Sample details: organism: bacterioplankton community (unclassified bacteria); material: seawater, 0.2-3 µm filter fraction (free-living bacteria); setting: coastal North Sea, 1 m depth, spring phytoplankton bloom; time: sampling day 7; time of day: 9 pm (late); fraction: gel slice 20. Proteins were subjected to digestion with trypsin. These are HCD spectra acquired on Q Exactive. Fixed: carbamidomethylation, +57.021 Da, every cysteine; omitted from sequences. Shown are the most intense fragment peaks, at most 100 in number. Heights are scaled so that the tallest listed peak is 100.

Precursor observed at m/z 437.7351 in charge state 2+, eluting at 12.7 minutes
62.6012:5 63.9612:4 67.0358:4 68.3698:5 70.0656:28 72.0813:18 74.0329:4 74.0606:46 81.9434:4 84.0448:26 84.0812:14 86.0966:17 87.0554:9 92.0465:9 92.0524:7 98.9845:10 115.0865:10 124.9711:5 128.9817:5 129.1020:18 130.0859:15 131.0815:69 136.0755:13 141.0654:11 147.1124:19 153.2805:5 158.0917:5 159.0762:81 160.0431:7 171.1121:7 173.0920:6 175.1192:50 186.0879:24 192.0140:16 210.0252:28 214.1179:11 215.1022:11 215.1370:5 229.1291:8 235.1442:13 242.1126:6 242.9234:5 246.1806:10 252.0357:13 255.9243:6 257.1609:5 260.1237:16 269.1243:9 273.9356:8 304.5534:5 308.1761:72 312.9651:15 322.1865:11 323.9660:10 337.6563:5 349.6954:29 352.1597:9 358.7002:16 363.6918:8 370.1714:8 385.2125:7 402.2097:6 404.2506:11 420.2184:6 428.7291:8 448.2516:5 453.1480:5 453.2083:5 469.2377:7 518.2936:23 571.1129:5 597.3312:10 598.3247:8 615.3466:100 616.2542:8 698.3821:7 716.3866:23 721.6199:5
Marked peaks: [(147.11, "y1"), (246.18, "y2"), (404.25, "y4"), (518.29, "y5"), (615.35, "y6"), (308.18, "y6^2+"), (716.39, "y7"), (358.70, "y7^2+"), (159.08, "b2"), (260.12, "b3"), (129.10, "y1-H2O"), (130.09, "y1-NH3"), (597.33, "y6-H2O"), (598.32, "y6-NH3"), (698.38, "y7-H2O"), (349.70, "y7-H2O^2+"), (385.21, "y8-H2O^2+"), (141.07, "b2-H2O"), (242.11, "b3-H2O"), (453.21, "b5-H2O"), (131.08, "a2"), (428.73, "precursor-H2O^2+"), (173.09, "int AT"), (269.12, "int PNG"), (370.17, "int TPNG"), (469.24, "int PNGTV"), (70.07, "P immonium"), (72.08, "V immonium"), (74.06, "T immonium"), (84.08, "K-NH3 immonium"), (87.06, "N immonium")]
Candidates:
1. SATPNGTVK (99%)
Molecular formula: C36H63N11O14; Theoretical neutral mass: 873.4556 Da; Cleavages seen: 6 of 8; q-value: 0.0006; Neutral mass: 873.456 Da